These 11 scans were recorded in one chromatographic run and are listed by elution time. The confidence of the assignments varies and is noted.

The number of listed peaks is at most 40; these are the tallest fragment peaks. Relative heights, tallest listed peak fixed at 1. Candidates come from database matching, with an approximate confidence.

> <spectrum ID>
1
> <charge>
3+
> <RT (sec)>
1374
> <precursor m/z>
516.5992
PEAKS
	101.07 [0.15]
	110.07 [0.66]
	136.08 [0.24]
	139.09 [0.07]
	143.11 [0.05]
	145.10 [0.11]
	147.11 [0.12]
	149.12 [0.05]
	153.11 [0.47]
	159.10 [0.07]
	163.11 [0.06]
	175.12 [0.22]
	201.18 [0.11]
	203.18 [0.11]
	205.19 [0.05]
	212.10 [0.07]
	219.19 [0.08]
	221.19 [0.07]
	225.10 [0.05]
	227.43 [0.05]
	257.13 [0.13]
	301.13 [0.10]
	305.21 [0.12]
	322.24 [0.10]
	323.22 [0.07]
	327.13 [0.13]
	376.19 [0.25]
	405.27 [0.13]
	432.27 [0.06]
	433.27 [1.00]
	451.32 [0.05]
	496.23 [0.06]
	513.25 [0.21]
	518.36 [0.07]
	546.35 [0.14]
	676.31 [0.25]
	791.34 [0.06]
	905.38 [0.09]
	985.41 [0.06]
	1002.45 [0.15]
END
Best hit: [+304.2054]-QIPNDYHSNR 99%
Matched intensity: 69%
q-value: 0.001
Order not fixed by the main ion series: S8-N9
Interpreted peaks: imm. Q (101.07), imm. H (110.07), imm. Y (136.08), y1 (175.12), internal-PN (212.10), internal-HS (225.10), y4^2 (257.13), internal-YH (301.13), internal-PND (327.13), y3 (376.19), a1 (405.27), b1 (433.27), y4-NH3 (496.23), y4 (513.25), a2 (518.36), b2 (546.35), y5 (676.31), y6 (791.34), y7 (905.38), y8-NH3 (985.41), y8 (1002.45)

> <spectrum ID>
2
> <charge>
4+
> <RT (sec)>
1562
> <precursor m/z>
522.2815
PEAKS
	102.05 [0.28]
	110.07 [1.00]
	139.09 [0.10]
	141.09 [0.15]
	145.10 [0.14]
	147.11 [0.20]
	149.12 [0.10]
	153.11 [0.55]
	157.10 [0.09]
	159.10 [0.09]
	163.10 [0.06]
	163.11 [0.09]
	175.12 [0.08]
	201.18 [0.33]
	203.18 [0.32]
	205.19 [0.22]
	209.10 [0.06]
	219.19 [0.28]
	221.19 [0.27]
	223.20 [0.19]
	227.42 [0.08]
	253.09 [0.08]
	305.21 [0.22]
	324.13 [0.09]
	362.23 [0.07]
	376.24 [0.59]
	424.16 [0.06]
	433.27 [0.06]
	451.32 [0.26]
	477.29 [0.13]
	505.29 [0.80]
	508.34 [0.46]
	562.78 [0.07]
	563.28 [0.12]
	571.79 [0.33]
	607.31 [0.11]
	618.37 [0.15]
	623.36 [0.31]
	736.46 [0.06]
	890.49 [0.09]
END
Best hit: [+304.2054]-AEITGNHDAHLN[+0.9840]GK[+304.2054] 99%
Matched intensity: 57%
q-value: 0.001
Protein's organism: Capra hircus
Order not fixed by the main ion series: T4-N6, H7-D8
Interpreted peaks: imm. E (102.05), imm. H (110.07), internal-AH (209.10), internal-HD (253.09), internal-HDA (324.13), b1 (376.24), y1 (451.32), a2 (477.29), b2 (505.29), y2 (508.34), b8-H2O^2 (562.78), b8-NH3^2 (563.28), b8^2 (571.79), b9^2 (607.31), b3 (618.37), y3 (623.36), y4 (736.46), b6 (890.49)

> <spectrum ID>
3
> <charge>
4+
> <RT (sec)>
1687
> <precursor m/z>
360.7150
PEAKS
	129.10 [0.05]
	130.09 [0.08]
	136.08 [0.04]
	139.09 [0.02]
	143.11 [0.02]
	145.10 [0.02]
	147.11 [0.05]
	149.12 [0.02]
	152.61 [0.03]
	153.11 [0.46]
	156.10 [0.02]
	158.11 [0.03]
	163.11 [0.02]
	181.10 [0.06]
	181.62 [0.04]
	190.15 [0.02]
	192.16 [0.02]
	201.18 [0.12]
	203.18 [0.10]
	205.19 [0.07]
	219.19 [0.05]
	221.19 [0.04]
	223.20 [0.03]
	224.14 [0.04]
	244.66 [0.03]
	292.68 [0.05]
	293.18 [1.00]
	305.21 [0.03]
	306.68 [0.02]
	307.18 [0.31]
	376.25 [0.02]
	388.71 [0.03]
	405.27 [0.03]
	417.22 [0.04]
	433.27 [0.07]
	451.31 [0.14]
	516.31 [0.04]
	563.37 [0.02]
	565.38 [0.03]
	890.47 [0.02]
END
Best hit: [+304.2054]-GAT[-18.0106]PYGGVK[+304.2054] 40%
Interpreted peaks: imm. Y (136.08), a2 (405.27), b2 (433.27), y1 (451.31), b3 (516.31), b7 (890.47)

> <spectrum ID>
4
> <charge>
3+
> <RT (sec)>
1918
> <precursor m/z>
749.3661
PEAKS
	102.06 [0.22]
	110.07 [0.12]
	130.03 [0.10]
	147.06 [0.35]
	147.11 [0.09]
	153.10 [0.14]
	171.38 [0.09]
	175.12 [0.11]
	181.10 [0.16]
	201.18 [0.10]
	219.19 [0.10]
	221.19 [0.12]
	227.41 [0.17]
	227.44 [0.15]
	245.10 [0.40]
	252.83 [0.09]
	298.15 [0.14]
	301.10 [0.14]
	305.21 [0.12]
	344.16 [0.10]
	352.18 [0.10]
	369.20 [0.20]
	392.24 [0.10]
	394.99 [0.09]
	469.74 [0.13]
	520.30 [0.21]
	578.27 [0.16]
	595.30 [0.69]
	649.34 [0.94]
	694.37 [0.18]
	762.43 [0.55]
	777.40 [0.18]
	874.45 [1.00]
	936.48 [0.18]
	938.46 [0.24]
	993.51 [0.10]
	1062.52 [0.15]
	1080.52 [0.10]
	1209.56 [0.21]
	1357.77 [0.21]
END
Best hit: [+304.2054]-SQELC[+71.0371]GSEVPM[+15.9949]VPEHGR 60% / [+304.2054]-SQELC[+71.0371]GSEVP[+15.9949]MVPEHGR 30%
Positional isomers that this scan does not fully resolve.
Protein's organism: Capra hircus
Interpreted peaks, taking the likeliest candidate: imm. E (102.06), imm. H (110.07), y1 (175.12), internal-PM[+15.9949] (245.10), y5^2 (298.15), internal-VPM[+15.9949] (344.16), y3-NH3 (352.18), y3 (369.20), b1 (392.24), y8^2 (469.74), b2 (520.30), y5-NH3 (578.27), y5 (595.30), b3 (649.34), y6 (694.37), b4 (762.43), y8-CH4SO (874.45), b5 (936.48), y8 (938.46), b6 (993.51), b7-H2O (1062.52), b7 (1080.52), b8 (1209.56)

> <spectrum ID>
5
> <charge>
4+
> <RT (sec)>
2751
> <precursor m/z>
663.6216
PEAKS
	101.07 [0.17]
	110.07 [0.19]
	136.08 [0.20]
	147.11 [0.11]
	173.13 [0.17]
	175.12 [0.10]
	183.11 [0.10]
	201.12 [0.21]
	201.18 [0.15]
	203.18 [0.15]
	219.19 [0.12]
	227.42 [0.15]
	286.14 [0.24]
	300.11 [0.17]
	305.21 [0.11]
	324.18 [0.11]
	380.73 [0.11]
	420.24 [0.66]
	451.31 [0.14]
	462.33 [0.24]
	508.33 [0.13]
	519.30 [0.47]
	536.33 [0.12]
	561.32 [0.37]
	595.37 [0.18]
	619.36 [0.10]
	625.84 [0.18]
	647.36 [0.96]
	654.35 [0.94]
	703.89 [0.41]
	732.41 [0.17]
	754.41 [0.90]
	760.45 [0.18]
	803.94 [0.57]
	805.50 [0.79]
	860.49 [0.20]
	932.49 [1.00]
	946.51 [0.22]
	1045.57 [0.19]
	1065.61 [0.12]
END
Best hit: no confident match

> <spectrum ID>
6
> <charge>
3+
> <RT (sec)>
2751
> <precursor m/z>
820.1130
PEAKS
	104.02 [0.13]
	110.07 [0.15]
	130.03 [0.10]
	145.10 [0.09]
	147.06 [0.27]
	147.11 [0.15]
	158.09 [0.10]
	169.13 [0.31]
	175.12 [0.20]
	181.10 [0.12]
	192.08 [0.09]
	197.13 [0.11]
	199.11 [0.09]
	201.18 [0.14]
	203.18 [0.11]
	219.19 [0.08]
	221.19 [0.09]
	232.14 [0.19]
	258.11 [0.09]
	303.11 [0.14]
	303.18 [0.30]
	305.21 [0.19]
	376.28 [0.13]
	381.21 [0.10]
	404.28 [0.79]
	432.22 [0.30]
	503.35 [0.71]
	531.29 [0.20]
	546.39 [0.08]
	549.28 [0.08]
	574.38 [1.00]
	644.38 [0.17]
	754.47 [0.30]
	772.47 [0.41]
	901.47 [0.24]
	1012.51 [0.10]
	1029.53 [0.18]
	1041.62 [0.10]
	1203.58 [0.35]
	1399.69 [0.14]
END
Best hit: [+304.2054]-VVAPTISSPVC[+71.0371]QEQLVEAGR 90%
Matched intensity: 75%
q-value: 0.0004
Order not fixed by the main ion series: P4-S8, P9-V10, E13-Q14
Interpreted peaks: y1-NH3 (158.09), internal-PV-CO (169.13), y1 (175.12), internal-PT-H2O (181.10), internal-PV (197.13), internal-PT (199.11), y2 (232.14), internal-QE (258.11), internal-C[+71.0371]Q (303.11), y3 (303.18), a1 (376.28), b1 (404.28), y4 (432.22), b2 (503.35), y5 (531.29), a3 (546.39), b3 (574.38), y6 (644.38), b5-H2O (754.47), y8 (901.47), y9-NH3 (1012.51), y9 (1029.53), b8-H2O (1041.62), y10 (1203.58), y12 (1399.69)

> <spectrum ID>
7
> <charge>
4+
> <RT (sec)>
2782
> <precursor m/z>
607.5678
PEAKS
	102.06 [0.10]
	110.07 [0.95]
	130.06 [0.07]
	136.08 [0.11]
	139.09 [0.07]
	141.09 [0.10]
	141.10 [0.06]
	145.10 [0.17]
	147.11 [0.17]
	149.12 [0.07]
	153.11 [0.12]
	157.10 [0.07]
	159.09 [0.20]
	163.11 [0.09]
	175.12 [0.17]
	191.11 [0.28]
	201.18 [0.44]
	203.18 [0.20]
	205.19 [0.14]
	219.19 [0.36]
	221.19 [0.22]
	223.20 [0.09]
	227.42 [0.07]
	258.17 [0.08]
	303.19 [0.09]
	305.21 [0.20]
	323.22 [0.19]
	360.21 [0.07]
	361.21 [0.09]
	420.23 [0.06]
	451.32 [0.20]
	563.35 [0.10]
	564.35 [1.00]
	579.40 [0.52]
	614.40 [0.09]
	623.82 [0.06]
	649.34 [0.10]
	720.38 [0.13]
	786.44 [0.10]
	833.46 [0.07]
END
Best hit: [+304.2054]-DGTAAIHFEHAWGDGVAVLR picked at isotope +1 90%
Matched intensity: 27%
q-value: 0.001
Protein's organism: Capra hircus
Order not fixed by the main ion series: G2-A4, H7-E9, H10-W12, G13-D14, G15-L19
Interpreted peaks: imm. E (102.06), imm. H (110.07), imm. W (159.09), y1 (175.12), b1 (420.23), y6 (614.40), b9^2 (623.82), b4 (649.34), b5 (720.38), y8 (786.44), b6 (833.46)

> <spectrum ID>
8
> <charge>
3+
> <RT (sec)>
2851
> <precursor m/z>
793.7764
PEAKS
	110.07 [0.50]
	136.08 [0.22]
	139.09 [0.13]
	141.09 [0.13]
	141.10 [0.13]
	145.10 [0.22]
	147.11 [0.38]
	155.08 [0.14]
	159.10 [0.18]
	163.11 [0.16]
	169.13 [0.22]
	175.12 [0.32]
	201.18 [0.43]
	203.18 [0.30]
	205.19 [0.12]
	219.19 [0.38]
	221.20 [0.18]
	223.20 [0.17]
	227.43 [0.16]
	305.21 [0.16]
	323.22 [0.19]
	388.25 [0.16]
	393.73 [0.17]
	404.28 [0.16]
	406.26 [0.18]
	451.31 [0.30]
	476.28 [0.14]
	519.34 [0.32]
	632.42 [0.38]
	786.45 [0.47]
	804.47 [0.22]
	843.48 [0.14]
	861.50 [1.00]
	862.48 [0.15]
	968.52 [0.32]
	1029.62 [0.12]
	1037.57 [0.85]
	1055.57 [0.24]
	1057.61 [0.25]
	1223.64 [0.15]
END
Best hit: [+304.2054]-TLLGDGPVVADPT[-18.0106]APNVTVTR 80%
Interpreted peaks: internal-GP (155.08), y1 (175.12), y7^2 (393.73), b1 (406.26), y4 (476.28), b2 (519.34), b3 (632.42), y7 (786.45), b5 (804.47), b6-H2O (843.48), b6 (861.50), a8 (1029.62), y10 (1037.57), b8 (1057.61), y12 (1223.64)

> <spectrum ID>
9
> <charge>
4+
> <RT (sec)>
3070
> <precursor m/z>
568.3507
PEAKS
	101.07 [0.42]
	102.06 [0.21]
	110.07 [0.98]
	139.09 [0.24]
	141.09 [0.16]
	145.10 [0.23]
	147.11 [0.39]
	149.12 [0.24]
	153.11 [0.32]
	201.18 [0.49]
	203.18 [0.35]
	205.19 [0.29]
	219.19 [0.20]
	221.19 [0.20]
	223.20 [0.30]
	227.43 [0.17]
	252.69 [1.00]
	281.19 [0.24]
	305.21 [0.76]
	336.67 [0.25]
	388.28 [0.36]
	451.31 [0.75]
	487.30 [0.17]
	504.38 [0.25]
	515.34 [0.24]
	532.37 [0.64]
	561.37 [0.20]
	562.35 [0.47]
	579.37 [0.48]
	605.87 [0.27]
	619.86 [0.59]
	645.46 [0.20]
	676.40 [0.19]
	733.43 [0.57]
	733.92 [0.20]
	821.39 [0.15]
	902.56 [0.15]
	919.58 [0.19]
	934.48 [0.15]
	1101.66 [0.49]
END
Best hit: K[+304.2054]VIEQAQHINLLQK[+304.2054] 55% / [+304.2054]-KVIEQAQHINLLQK[+304.2054] 40%
Positional isomers that this scan does not fully resolve.
Interpreted peaks, taking the likeliest candidate: imm. Q (101.07), imm. E (102.06), imm. H (110.07), y1 (451.31), b6^2 (487.30), a2 (504.38), b2-NH3 (515.34), b2 (532.37), y2-H2O (561.37), y2-NH3 (562.35), y2 (579.37), b8^2 (619.86), b3 (645.46), b9^2 (676.40), b10^2 (733.43), b5 (902.56), y5 (919.58), b7 (1101.66)

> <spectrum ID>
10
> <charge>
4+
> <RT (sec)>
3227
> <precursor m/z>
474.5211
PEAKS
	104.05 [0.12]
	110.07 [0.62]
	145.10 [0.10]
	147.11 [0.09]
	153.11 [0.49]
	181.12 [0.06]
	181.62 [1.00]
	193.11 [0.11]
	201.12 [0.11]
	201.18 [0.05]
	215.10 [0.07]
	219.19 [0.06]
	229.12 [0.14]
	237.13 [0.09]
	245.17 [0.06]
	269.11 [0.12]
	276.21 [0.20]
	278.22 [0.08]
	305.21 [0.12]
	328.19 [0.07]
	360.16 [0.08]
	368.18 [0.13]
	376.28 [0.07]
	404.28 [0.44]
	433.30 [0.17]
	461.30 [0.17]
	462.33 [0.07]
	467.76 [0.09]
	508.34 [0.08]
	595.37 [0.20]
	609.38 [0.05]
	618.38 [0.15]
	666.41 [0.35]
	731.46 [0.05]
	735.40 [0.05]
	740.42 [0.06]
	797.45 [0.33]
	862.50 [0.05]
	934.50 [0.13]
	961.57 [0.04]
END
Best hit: unidentified

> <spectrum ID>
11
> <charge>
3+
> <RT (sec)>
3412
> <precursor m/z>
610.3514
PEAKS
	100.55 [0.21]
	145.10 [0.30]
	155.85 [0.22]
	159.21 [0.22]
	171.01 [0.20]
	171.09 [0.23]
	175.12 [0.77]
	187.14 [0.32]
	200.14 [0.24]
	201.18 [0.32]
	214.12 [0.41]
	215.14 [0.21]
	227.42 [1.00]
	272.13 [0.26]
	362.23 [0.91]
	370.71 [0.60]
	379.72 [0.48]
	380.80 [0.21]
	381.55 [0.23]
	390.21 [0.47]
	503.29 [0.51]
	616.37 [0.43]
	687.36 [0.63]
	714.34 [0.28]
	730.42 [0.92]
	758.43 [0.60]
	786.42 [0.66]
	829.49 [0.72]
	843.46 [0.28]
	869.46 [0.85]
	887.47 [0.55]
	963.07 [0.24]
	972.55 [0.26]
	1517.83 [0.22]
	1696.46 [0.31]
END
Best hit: [+304.2054]-GVD[-18.0106]EVTIVNILTNR 60% / [+304.2054]-GVDE[-18.0106]VTIVNILTNR 30%
Positional isomers that this scan does not fully resolve.
Interpreted peaks, taking the likeliest candidate: y1 (175.12), internal-TI-CO (187.14), internal-VN (214.12), internal-TI (215.14), y2-NH3 (272.13), b1 (362.23), y3 (390.21), y4 (503.29), y5 (616.37), b4 (687.36), y6 (730.42), b5 (786.42), y7 (829.49), b6-H2O (869.46), b6 (887.47)

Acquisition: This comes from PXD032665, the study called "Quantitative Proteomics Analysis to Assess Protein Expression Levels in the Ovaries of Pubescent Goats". The sample was prepared from Capra hircus. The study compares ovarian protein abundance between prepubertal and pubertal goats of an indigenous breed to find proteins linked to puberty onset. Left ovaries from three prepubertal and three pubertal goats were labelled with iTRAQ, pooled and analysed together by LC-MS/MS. Sample details: strain: Anhui white goat; material: ovary; itraq mix: prepubertal and pubertal ovaries. The protease used was trypsin. Spectra were acquired on Q Exactive HF.